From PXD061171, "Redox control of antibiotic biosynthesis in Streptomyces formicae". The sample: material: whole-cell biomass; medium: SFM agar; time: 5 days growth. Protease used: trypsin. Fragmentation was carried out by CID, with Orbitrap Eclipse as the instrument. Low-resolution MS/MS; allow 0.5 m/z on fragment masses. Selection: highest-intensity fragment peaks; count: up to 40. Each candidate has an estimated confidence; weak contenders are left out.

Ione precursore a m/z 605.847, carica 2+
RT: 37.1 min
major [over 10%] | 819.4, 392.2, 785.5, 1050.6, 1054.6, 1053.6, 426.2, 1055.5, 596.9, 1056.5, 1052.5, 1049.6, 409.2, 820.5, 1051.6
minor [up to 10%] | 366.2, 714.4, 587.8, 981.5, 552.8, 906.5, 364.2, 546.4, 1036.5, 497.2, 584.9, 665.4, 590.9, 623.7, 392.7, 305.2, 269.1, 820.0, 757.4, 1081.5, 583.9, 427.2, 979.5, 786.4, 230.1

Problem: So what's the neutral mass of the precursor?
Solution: Subtract 1.00728 from the m/z and multiply the result by 2: 1209.679 Da.

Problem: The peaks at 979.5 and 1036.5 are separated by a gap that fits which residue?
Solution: For a gap of 57.0, the match is glycine (G), with residue mass 57.0.

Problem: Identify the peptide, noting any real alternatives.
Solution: [+304.2071]-SPGPAAPPGR (prob. 0.99)

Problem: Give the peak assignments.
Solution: a1 (364.2), b1 (392.2), y4-NH3 (409.2), y4 (426.2), y4 13C (427.2), y5 (497.2), b3 (546.4), precursor-H2O²⁺ (596.9), y7 (665.4), b5 (714.4), a6 (757.4), b6 (785.5), b6 13C (786.4), y9 (819.4), b8 (979.5), b9 (1036.5)

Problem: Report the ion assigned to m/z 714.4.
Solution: The peak at m/z 714.4 is assigned to b5, which represents the first 5 residues (SPGPA), charge 1+.

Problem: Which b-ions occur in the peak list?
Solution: b1, b3, b5, b6, b8 and b9.

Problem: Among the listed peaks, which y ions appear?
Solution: y4, y5, y7 and y9.

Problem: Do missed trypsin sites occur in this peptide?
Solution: None present.